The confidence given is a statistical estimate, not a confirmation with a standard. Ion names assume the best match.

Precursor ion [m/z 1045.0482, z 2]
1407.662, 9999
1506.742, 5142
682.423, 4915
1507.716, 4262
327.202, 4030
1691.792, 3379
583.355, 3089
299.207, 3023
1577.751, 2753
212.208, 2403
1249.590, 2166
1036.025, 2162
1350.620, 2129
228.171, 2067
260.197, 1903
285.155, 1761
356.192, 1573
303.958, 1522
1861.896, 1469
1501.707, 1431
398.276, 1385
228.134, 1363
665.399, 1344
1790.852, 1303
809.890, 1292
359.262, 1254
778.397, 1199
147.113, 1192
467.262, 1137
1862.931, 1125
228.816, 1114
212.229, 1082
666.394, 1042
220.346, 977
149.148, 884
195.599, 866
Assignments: {"1407.662": "y13", "1506.742": "y14", "682.423": "b7", "1691.792": "y16", "583.355": "b6", "299.207": "b3", "1577.751": "y15", "1249.590": "y11", "1036.025": "prec-H2O++", "1350.620": "y12", "228.171": "b2", "260.197": "y2", "285.155": "internal AVN", "356.192": "internal AVNA", "1861.896": "y18", "398.276": "b4", "228.134": "internal AVG", "665.399": "b7-NH3", "1790.852": "y17", "359.262": "y3", "147.113": "y1"}
Proposed sequence: VKAVNAVGTSENSQESEVIK, very strong, 99%
Modifications: none
Calculated monoisotopic mass: 2088.0699 Da
Explained intensity: 69%
Bonds covered: 11 of 19
Observed mass: 2088.082 Da

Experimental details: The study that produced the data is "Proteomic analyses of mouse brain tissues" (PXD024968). This sample is of Mus musculus origin. The proteins had been digested by trypsin. Setup: Q Exactive HF, HCD.